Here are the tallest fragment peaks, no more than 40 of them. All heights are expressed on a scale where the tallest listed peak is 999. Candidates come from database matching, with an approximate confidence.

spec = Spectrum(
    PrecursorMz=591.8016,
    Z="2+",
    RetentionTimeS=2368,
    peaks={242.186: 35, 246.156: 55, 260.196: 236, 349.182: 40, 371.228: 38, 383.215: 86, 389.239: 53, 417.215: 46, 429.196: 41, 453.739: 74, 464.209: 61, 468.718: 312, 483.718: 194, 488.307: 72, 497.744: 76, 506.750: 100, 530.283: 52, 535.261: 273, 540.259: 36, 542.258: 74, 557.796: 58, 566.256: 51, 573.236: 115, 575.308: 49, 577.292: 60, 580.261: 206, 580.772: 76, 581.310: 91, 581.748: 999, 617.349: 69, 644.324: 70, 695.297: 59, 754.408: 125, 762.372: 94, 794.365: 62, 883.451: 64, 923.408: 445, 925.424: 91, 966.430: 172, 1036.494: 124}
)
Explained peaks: 260.196 [y2], 389.239 [y3], 488.307 [y4], 617.349 [y5], 754.408 [y6], 883.451 [y7], 506.750 [y8^2], 535.261 [y9^2], 429.196 [b4], 566.256 [b5], 695.297 [b6], 794.365 [b7], 923.408 [b8], 1036.494 [b9], 242.186 [y2-H2O], 371.228 [y3-H2O], 497.744 [y8-H2O^2]
Plausible peptides:
#1 IGEEHEVEIK (confident, 99%)
Molecular formula: C51H83N13O19; Mass error: -3.5 ppm; Intensity explained: 38%; Backbone bonds with an ion: 9 of 9; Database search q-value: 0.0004; Precursor neutral mass: 1181.589 Da; Stretches of unproven order: none

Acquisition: Cleavage enzyme: trypsin. Acquisition details: instrument LTQ Orbitrap Velos, fragmentation CID.